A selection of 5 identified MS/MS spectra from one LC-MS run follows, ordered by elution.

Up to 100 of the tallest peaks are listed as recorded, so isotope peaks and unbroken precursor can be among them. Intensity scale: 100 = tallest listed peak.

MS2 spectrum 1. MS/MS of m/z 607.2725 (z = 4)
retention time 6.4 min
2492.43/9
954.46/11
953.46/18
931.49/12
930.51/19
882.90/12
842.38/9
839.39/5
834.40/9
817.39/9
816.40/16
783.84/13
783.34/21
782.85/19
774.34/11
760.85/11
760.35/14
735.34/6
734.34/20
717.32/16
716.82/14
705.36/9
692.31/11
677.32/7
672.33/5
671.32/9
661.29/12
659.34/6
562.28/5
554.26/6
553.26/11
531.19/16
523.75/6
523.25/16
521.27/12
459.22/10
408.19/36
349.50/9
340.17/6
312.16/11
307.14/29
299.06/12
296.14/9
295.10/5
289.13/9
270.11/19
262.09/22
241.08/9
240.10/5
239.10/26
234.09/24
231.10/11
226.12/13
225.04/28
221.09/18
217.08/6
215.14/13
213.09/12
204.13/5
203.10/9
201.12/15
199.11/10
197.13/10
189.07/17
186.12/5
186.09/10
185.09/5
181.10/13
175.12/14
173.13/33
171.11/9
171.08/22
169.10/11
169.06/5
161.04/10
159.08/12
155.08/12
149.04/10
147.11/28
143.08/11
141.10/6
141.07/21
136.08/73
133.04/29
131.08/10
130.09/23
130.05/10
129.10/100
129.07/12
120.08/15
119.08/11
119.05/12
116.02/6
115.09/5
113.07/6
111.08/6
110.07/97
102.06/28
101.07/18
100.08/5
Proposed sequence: C(+57.02)TGTELSLDQC(+57.02)AHHGTHITC(+57.02)K
Assignment confidence: 99%
PTMs: carbamidomethylation on C1, carbamidomethylation on C11 and carbamidomethylation on C20 | Chemical formula: C97H156N32O35S3 | Backbone bonds with an ion: 11 of 20 | Order taken from the database: C1-T2, G3-L6, D9-Q10, C11-H13, G15-H17
Identified fragments: 101.07 is immonium Q | 102.06 is immonium E | 110.07 is immonium H | 111.08 is immonium H iso1 | 129.10 is y1-H2O+ | 130.09 is y1-NH3+ | 133.04 is a1+ | 147.11 is y1+ | 234.09 is a2+ | 262.09 is b2+ | 289.13 is y2-H2O+ | 296.14 is internal-HGT | 307.14 is y2+ | 408.19 is y3+ | 521.27 is y4+ | 531.19 is b5-H2O+ | 661.29 is y11++ | 716.82 is y12-NH3++ | 717.32 is y12-NH3++ iso1 | 774.34 is y13-NH3++ | 782.85 is y13++ | 816.40 is y7+ | 817.39 is y7+ iso1 | 839.39 is y14++ | 882.90 is y15++ | 953.46 is y8+ | 954.46 is y8+ iso1

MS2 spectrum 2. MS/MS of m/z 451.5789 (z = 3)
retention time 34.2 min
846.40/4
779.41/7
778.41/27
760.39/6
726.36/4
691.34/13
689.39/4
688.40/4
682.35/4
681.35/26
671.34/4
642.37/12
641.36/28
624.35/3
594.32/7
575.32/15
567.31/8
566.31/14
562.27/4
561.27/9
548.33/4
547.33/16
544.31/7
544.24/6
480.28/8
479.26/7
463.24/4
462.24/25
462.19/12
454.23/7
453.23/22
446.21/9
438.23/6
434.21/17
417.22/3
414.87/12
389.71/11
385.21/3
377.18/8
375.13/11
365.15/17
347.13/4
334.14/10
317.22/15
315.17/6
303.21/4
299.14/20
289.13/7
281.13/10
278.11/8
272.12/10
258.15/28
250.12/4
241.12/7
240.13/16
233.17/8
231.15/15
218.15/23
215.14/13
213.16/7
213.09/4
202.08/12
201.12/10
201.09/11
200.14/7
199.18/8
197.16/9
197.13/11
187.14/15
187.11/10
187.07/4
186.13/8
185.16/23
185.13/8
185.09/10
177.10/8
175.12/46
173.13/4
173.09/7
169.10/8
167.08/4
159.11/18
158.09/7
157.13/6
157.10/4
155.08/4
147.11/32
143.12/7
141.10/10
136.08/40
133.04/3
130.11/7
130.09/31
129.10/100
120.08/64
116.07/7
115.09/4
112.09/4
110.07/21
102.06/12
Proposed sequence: KEGFIPSNYVAK
Assignment confidence: 99%
PTMs: none | Chemical formula: C63H97N15O18 | Backbone bonds with an ion: 10 of 11 | Order taken from the database: K1-E2
Identified fragments: 102.06 is immonium E | 120.08 is immonium F | 129.10 is y1-H2O+ | 130.09 is y1-NH3+ | 130.11 is y1-H2O+ iso1 | 136.08 is immonium Y | 147.11 is y1+ | 159.11 is y3++ | 200.14 is y2-H2O+ | 201.12 is y2-NH3+ | 218.15 is y2+ | 240.13 is b2-H2O+ | 241.12 is b2-NH3+ | 258.15 is b2+ | 281.13 is internal-PSN-H2O | 299.14 is internal-PSN | 315.17 is b3+ | 317.22 is y3+ | 334.14 is internal-EGF | 347.13 is internal-SNY-H2O | 365.15 is internal-SNY | 377.18 is internal-NYV | 389.71 is y7++ | 462.24 is b4+ | 463.24 is b4+ iso1 | 480.28 is y4+ | 547.33 is a5+ | 548.33 is a5+ iso1 | 561.27 is internal-PSNYV | 562.27 is internal-PSNYV iso1 | 575.32 is b5+ | 594.32 is y5+ | 681.35 is y6+ | 682.35 is y6+ iso1 | 760.39 is y7-H2O+ | 778.41 is y7+ | 779.41 is y7+ iso1

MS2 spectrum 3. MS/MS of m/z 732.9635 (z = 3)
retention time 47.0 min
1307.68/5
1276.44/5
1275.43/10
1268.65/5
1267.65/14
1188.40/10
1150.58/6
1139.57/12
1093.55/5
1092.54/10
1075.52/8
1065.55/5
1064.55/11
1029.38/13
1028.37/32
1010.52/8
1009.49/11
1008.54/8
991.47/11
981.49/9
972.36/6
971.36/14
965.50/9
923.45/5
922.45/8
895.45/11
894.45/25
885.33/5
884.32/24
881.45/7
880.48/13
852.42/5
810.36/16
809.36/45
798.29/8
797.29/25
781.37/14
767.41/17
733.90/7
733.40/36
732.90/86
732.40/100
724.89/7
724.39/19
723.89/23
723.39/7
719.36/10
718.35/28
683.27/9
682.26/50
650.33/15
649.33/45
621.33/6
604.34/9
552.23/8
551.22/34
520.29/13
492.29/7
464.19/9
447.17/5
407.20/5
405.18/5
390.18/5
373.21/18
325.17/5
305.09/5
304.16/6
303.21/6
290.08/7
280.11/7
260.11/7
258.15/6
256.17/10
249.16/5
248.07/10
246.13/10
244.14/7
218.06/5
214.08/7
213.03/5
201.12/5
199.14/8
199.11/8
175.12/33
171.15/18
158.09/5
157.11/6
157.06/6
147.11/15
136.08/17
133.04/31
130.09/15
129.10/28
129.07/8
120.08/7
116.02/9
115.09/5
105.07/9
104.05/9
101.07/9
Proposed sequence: SRYLEC(+57.02)ISC(+57.02)GSSDMSC(+57.02)ER
Assignment confidence: 99%
PTMs: carbamidomethylation on C6, carbamidomethylation on C9 and carbamidomethylation on C16 | Chemical formula: C84H137N27O34S4 | Backbone bonds with an ion: 16 of 17 | Order taken from the database: S1-R2
Identified fragments: 104.05 is immonium M | 133.04 is immonium C(cam) | 136.08 is immonium Y | 157.11 is y1-H2O+ | 158.09 is y1-NH3+ | 175.12 is y1+ | 201.12 is internal-IS | 218.06 is internal-C(+57.02)G | 244.14 is b2+ | 248.07 is internal-SC(+57.02) | 290.08 is internal-EC(+57.02) | 304.16 is y2+ | 305.09 is internal-SC(+57.02)G | 325.17 is b5++ | 390.18 is b3-NH3+ | 405.18 is b6++ | 407.20 is b3+ | 447.17 is y3-NH3+ | 464.19 is y3+ | 492.29 is a4+ | 520.29 is b4+ | 551.22 is y4+ | 552.23 is y4+ iso1 | 621.33 is a5+ | 649.33 is b5+ | 650.33 is b5+ iso1 | 682.26 is y5+ | 683.27 is y5+ iso1 | 781.37 is a6+ | 797.29 is y6+ | 798.29 is y6+ iso1 | 809.36 is b6+ | 810.36 is b6+ iso1 | 884.32 is y7+ | 885.33 is y7+ iso1 | 894.45 is a7+ | 895.45 is a7+ iso1 | 922.45 is b7+ | 923.45 is b7+ iso1 | 971.36 is y8+ | 972.36 is y8+ iso1 | 991.47 is b8-H2O+ | 1009.49 is b8+ | 1028.37 is y9+ | 1029.38 is y9+ iso1 | 1188.40 is y10+ | 1275.43 is y11+ | 1276.44 is y11+ iso1

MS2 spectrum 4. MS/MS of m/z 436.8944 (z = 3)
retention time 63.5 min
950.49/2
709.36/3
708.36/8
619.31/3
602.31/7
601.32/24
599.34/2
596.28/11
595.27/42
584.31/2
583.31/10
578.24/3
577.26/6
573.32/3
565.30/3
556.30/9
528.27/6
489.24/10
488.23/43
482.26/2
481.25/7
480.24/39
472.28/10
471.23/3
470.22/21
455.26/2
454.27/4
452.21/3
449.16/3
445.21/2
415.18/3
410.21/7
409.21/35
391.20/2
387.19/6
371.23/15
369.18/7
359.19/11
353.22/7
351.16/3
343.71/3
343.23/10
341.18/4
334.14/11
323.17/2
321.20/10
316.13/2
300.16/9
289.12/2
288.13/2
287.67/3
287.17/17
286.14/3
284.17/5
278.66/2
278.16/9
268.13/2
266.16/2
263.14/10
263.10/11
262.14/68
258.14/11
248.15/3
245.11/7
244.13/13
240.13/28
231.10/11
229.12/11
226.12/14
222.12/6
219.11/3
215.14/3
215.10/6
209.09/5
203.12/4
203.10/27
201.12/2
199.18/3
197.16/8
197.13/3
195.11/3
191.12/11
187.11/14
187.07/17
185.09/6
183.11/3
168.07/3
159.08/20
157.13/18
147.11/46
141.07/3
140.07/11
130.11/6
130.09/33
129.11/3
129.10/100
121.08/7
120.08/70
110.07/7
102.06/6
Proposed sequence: TEKEILDAFDK
Assignment confidence: 99%
PTMs: none | Chemical formula: C58H93N13O21 | Backbone bonds with an ion: 9 of 10 | Order taken from the database: T1-E2
Identified fragments: 102.06 is immonium E | 120.08 is immonium F | 121.08 is immonium F iso1 | 129.10 is y1-H2O+ | 130.09 is y1-NH3+ | 130.11 is y1-H2O+ iso1 | 147.11 is y1+ | 159.08 is internal-DA-CO | 187.07 is internal-DA | 191.12 is internal-AF-CO | 201.12 is internal-LD-CO | 203.10 is a2+ | 219.11 is internal-AF | 229.12 is internal-LD | 231.10 is b2+ | 240.13 is internal-EK-H2O | 244.13 is y2-H2O+ | 245.11 is y2-NH3+ | 258.14 is internal-EK | 262.14 is y2+ | 263.10 is internal-FD | 263.14 is y2+ iso1 | 300.16 is internal-LDA | 334.14 is internal-DAF | 341.18 is b3-H2O+ | 353.22 is internal-KEI-H2O | 359.19 is b3+ | 369.18 is internal-EKE-H2O | 371.23 is internal-KEI | 387.19 is internal-EKE | 391.20 is y3-H2O+ | 409.21 is y3+ | 410.21 is y3+ iso1 | 449.16 is internal-DAFD | 470.22 is b4-H2O+ | 471.23 is b4-H2O+ iso1 | 480.24 is y4+ | 481.25 is y4+ iso1 | 488.23 is b4+ | 489.24 is b4+ iso1 | 573.32 is a5+ | 577.26 is y5-H2O+ | 578.24 is y5-NH3+ | 583.31 is b5-H2O+ | 584.31 is b5-H2O+ iso1 | 595.27 is y5+ | 596.28 is y5+ iso1 | 601.32 is b5+ | 708.36 is y6+ | 709.36 is y6+ iso1

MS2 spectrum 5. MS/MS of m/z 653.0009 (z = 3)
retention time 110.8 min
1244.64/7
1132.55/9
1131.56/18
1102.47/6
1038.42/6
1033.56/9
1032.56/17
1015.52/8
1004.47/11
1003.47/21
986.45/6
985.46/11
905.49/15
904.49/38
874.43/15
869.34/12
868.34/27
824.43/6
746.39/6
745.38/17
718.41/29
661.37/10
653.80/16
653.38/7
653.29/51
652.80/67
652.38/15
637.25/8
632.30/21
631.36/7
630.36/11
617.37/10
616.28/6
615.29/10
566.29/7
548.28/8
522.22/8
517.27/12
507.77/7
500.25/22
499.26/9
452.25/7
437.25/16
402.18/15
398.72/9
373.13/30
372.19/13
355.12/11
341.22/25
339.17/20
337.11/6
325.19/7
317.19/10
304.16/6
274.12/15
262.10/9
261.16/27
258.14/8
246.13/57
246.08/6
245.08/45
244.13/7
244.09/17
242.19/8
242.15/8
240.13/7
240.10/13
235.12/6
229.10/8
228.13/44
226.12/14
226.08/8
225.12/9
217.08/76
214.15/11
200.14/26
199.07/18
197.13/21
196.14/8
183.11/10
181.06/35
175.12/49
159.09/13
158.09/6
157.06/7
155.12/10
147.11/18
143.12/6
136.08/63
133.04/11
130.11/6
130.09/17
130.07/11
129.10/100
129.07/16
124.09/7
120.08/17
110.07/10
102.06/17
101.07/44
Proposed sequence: DEQINLLKEELDQQNK
Assignment confidence: 99%
PTMs: none | Chemical formula: C82H137N23O32 | Backbone bonds with an ion: 11 of 15 | Order taken from the database: D1-E2, I4-L6
Identified fragments: 101.07 is immonium Q | 102.06 is immonium E | 129.10 is y1-H2O+ | 130.09 is y1-NH3+ | 130.11 is y1-H2O+ iso1 | 147.11 is y1+ | 217.08 is a2+ | 244.13 is y2-NH3+ | 245.08 is b2+ | 246.08 is b2+ iso1 | 261.16 is y2+ | 341.22 is internal-INL | 355.12 is b3-H2O+ | 372.19 is y3-NH3+ | 373.13 is b3+ | 499.26 is y4-H2O+ | 500.25 is y4-NH3+ | 517.27 is y4+ | 566.29 is y9++ | 632.30 is y5+ | 745.38 is y6+ | 746.39 is y6+ iso1 | 874.43 is y7+ | 985.46 is y8-H2O+ | 1003.47 is y8+ | 1004.47 is y8+ iso1 | 1131.56 is y9+ | 1244.64 is y10+

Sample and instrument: This one is from Homo sapiens. Proteome study of primary human endothelial cells and fibroblasts activated with interleukin 1-beta, fractionated into secreted, cytoplasmic and nuclear proteins to define cell type-specific inflammatory signatures. This dataset holds the cytoplasmic fraction of stimulated dermal fibroblasts only. Conditions of this sample: material: primary fibroblasts; treatment: interleukin 1-beta; extract: cytoplasmic fraction; method: Q Exactive, data-dependent, label-free. Proteins were subjected to digestion with trypsin. The spectra were recorded with HCD fragmentation.